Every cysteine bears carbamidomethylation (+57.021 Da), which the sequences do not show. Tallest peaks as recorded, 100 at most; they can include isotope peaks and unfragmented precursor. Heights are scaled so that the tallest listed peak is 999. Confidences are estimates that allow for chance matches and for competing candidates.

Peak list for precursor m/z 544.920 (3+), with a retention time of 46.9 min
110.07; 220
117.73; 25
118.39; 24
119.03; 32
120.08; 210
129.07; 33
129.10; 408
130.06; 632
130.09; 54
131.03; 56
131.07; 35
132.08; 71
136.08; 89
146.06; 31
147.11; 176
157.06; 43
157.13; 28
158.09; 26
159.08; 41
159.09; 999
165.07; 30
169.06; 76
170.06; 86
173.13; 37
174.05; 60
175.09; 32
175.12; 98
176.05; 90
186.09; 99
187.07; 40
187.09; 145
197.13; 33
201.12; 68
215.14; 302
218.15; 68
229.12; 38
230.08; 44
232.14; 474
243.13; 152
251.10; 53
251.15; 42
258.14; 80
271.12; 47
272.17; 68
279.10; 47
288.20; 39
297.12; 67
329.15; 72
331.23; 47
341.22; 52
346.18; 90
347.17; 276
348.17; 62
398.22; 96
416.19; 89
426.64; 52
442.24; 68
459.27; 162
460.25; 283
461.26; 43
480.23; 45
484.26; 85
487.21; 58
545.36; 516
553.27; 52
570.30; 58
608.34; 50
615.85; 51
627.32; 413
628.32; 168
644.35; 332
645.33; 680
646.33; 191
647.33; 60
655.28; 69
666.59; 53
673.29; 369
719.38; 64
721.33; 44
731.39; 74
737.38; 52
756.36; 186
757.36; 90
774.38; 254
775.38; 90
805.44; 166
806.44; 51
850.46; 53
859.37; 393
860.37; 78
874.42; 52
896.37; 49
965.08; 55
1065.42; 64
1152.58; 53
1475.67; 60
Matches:
- KEDGGWWEGQIN[Deamidated]GR	toss-up, 60%
- KEDGGWWEGQ[Deamidated]INGR	long shot, 30%
Taxon: Homo sapiens
Peak identities (top candidate): y1-NH3 at 158.09 | internal-EG-CO at 159.08 | imm. W at 159.09 | internal-EG-H2O at 169.06 | y1 at 175.12 | internal-GQ at 186.09 | internal-EG at 187.07 | b3++ at 187.09 | internal-IN[Deamidated]-CO at 201.12 | internal-IN[Deamidated] at 229.12 | internal-DGG at 230.08 | y2 at 232.14 | b2 at 258.14 | y3-H2O at 329.15 | y3 at 347.17 | y3 13C at 348.17 | y4-H2O at 442.24 | y4 at 460.25 | y4 13C at 461.26 | b5 at 487.21 | y6 at 645.33 | y6 13C at 646.33 | y6 13C2 at 647.33 | b6-H2O at 655.28 | b6 at 673.29 | y7-H2O at 756.36 | y7-H2O 13C at 757.36 | y7 at 774.38 | y7 13C at 775.38 | b7 at 859.37 | b7 13C at 860.37

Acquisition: Material from Homo sapiens was analysed. Peptides were generated by digestion with trypsin. Fragmentation type: HCD.